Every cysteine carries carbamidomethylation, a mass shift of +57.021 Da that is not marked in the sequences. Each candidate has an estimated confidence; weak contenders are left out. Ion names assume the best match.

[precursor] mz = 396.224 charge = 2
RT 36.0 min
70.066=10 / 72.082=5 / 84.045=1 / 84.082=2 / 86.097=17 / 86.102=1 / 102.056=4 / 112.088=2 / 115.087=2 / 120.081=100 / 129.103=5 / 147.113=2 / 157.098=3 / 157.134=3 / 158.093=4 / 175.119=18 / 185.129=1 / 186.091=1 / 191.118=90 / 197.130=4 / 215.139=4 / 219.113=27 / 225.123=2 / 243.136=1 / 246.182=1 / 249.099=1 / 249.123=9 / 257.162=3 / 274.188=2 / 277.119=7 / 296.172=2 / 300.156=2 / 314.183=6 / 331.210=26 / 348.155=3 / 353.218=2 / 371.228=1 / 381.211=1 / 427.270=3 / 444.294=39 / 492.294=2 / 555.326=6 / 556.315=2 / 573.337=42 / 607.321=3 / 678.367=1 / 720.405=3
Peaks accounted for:
y1: 175.119
y2: 274.188
y3: 331.210
y4: 444.294
y5: 573.337
y6: 720.405
b2: 219.113
b3: 348.155
y1-NH3: 158.093
y2-NH3: 257.162
y3-NH3: 314.183
y4-NH3: 427.270
y5-H2O: 555.326
y5-NH3: 556.315
a2: 191.118
internal-GV-CO: 129.103
internal-GV: 157.098
internal-EL-CO: 215.139
internal-EL-H2O: 225.123
internal-EL: 243.136
internal-FE-CO: 249.123
internal-FE: 277.119
internal-ELG: 300.156
immonium V: 72.082
immonium E-H2O: 84.045
immonium L/I: 86.097
immonium E: 102.056
immonium R-NH3: 112.088
immonium F: 120.081
Top hit: AFELGVR
Assignment confidence: secure
Molecular formula: C36H58N10O10; Theoretical neutral mass: 790.4337 Da; Intensity explained: 91%; Cleavages seen: 6 of 6; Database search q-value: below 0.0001; Protein match: NADP-dependent oxidoreductase domain-containing protein (FUG_LOCUS145156, A0A4E9DQ27); Protein positions: 294-300; Order not fixed by the main ion series: none

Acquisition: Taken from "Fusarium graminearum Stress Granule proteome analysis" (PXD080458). Derived from Fusarium graminearum. The enzyme used for digestion was trypsin. Measurements were performed with Q Exactive as the instrument.